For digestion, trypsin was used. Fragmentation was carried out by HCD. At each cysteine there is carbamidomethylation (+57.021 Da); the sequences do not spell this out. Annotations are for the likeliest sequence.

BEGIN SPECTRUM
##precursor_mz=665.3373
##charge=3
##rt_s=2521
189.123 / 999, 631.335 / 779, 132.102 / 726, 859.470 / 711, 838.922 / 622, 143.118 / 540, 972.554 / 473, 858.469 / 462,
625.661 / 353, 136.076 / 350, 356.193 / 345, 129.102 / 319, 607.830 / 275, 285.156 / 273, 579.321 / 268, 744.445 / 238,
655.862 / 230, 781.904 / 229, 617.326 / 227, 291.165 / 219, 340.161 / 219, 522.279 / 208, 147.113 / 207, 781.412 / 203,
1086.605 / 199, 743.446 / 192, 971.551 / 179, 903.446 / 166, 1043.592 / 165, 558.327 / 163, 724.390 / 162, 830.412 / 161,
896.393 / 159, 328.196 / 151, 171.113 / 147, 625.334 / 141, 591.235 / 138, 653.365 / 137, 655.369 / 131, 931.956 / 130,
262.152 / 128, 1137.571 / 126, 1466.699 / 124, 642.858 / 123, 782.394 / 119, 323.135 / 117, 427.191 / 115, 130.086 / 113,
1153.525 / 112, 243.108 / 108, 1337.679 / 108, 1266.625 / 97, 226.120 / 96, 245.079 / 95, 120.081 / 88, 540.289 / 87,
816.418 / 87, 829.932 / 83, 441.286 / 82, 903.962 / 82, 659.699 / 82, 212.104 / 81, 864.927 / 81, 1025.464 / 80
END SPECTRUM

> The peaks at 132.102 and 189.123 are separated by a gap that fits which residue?
The two peaks differ by 57.021; this matches glycine (G), residue mass 57.021.

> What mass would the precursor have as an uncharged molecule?
1992.990 Da, from (m/z − 1.00728) × 3.

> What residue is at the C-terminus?
Leucine or isoleucine, L/I.

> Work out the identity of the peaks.
m/z 132.102: y1 +L
m/z 189.123: y2 +G
m/z 212.104: b2 +NP
m/z 340.161: b3 +Q
m/z 427.191: b4 +S
m/z 653.365: b6 +IL
m/z 1086.605: b10
m/z 642.858: b12++ +PT
m/z 724.390: b13++ +Y
m/z 781.412: b14++ +N
m/z 838.922: b15++ +D
m/z 903.446: b16++ +E
m/z 931.956: b17++ +G
m/z 171.113: y2-H2O
m/z 323.135: b3-NH3
m/z 830.412: b15-NH3++
m/z 136.076: immonium Y

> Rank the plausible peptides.
NPQSILKPHAPTYNDEGL, secure

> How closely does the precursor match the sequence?
The computed m/z is 665.3374; the error is therefore -0.2 ppm.